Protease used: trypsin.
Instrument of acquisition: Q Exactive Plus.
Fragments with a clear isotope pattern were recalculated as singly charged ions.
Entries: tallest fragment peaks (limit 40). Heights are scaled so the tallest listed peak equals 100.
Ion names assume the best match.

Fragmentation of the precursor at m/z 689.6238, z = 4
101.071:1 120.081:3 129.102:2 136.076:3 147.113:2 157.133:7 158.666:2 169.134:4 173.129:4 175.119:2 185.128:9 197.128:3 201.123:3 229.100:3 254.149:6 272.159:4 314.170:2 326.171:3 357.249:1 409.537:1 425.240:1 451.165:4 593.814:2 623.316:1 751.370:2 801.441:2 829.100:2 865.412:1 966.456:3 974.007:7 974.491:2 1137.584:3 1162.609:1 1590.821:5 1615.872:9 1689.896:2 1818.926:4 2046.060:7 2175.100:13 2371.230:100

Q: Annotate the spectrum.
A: 175.119 is y1, 1162.609 is y10, 1590.821 is y14, 1689.896 is y15, 1818.926 is y16, 974.007 is y17 2+, 2046.060 is y18, 2175.100 is y19, 1137.584 is y20 2+, 2371.230 is y21, 185.128 is b2, 272.159 is b3, 254.149 is b3-H2O, 157.133 is a2, 169.134 is PV-CO internal, 173.129 is SL-CO internal, 197.128 is PV internal, 201.123 is SL internal, 326.171 is PVE internal, 425.240 is PVEV internal, 101.071 is immonium Q

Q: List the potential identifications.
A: IASLPVEVQEVSLLDKITDKESGER (confidence 0.99)

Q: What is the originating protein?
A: Regulation of nuclear pre-mRNA domain-containing protein 1A (RPRD1A, Q96P16), residues 187 to 211.

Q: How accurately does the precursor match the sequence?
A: Against the calculated m/z of 689.6236, the error is +0.4 ppm.

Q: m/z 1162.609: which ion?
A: m/z 1162.609 is due to y10, that is, the last 10 residues (KITDKESGER), charge 1+.

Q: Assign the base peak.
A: The signal at m/z 2371.230 is annotated y21: the last 21 residues (PVEVQEVSLLDKITDKESGER), charge 1+.